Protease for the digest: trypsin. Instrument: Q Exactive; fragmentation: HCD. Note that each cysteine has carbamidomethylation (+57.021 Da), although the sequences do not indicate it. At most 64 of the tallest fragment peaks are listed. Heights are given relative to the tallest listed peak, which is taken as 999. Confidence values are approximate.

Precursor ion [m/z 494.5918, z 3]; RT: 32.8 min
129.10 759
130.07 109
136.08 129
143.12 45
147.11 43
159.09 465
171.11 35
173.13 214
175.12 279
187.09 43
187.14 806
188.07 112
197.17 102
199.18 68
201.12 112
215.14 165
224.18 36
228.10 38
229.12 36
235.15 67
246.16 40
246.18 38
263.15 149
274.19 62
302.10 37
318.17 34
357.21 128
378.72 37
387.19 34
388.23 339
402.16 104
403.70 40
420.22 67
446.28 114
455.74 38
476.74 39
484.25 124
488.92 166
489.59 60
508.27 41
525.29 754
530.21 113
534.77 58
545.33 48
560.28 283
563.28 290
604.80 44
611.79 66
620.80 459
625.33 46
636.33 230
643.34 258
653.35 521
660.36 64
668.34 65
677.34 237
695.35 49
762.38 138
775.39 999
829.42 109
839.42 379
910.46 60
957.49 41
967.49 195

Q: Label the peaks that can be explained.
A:
159.09 → Imm-W
175.12 → y1+
201.12 → int LD-CO
224.18 → b2-H2O+
229.12 → int LD
263.15 → y4++
274.19 → y2+
357.21 → b3+
387.19 → int LDGT
388.23 → y3+
420.22 → y6++
455.74 → y7++
484.25 → y8++
488.92 → precursor-NH3+++
508.27 → y4-NH3+
525.29 → y4+
534.77 → y9++
563.28 → y10++
604.80 → b11++
611.79 → y11-H2O++
620.80 → y11++
625.33 → b7-H2O+
636.33 → y5-NH3+
643.34 → b7+
653.35 → y5+
668.34 → y12-H2O++
677.34 → y12++
829.42 → b8+
839.42 → y6+
910.46 → y7+
957.49 → b9+
967.49 → y8+

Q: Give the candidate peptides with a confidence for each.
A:
1. KLDGTGAWQHNVR (99%)

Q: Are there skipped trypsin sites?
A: 1; cleavage was missed after K1.

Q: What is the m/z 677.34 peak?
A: Peak m/z 677.34 -> y12++: the last 12 residues (LDGTGAWQHNVR), charge 2+.

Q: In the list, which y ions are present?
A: y1, y2, y3, y4, y5, y6, y7, y8, y9, y10, y11 and y12.

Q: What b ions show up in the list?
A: b3, b7, b8, b9 and b11.